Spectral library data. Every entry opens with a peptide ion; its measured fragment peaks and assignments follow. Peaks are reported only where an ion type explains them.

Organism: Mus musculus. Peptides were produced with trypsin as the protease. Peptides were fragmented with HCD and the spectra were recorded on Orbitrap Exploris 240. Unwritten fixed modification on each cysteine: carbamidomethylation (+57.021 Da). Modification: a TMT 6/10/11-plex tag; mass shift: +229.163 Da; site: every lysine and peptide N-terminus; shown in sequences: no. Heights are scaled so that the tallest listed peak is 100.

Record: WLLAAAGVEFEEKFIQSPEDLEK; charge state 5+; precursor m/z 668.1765
BEGIN PEAKS
505.319/100 (y2)
713.456/89 (b4)
376.276/78 (y1)
912.552/67 (b7)
642.419/59 (b3)
784.494/57 (b5)
529.334/51 (b2)
733.430/49 (y4)
618.403/42 (y3)
120.081/41 (immonium F)
230.170/36 (tag ion)
342.130/35 (int PED)
959.526/35 (y6)
480.266/23 (y6++)
487.309/21 (y2-H2O)
855.529/21 (b6)
763.419/20 (int FEEK)
1046.559/19 (y7)
416.250/16 (b1)
429.162/16 (int SPED)
616.350/15 (int EEK)
862.473/14 (y5)
1140.665/13 (b9)
227.103/13 (int PE)
157.097/11 (int GV)
952.042/11 (b13++)
1011.628/11 (b8)
1025.576/10 (b14++)
199.107/10 (int PE-CO)
471.261/10 (y6-H2O++)
END PEAKS
Estimated confidence: secure, 99%